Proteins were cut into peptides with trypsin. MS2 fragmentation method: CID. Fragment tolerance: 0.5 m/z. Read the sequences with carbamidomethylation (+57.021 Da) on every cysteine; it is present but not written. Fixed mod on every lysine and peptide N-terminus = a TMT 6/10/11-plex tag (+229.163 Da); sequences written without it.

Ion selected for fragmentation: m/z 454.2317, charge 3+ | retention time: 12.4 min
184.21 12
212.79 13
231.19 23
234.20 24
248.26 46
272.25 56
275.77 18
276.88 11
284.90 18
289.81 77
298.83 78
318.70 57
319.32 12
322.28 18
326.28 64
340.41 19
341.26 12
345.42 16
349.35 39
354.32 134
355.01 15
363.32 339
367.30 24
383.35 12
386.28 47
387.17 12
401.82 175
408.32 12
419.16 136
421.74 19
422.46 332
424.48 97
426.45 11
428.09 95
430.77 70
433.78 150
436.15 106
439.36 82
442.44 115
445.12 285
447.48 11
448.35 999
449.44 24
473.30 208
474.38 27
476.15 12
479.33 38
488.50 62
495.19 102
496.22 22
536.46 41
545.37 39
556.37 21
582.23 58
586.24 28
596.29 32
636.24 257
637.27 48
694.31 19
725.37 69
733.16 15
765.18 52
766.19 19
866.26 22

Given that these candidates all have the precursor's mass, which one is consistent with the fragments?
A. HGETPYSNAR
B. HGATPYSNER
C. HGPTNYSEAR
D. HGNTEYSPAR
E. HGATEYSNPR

Result: E, HGATEYSNPR. Matched b and y ions: 7 for A, 12 for B, 5 for C, 4 for D and 22 for E.

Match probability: 99%
Fragment matches: 248.26 b3(2+), 272.25 y2, 298.83 b4(2+), 318.70 y5(2+), 354.32 b5-H2O(2+), 363.32 b5(2+), 367.30 b1, 386.28 y3, 387.17 y3+i, 424.48 b2 or y7-H2O(2+), 433.78 y7(2+), 436.15 b6-H2O(2+) or b6-NH3(2+), 445.12 b6(2+), 448.35 p-H2O(3+), 473.30 y4, 474.38 y4+i, 495.19 b3, 496.22 b3+i, 545.37 b8(2+), 596.29 b4, 636.24 y5, 637.27 y5+i, 725.37 b5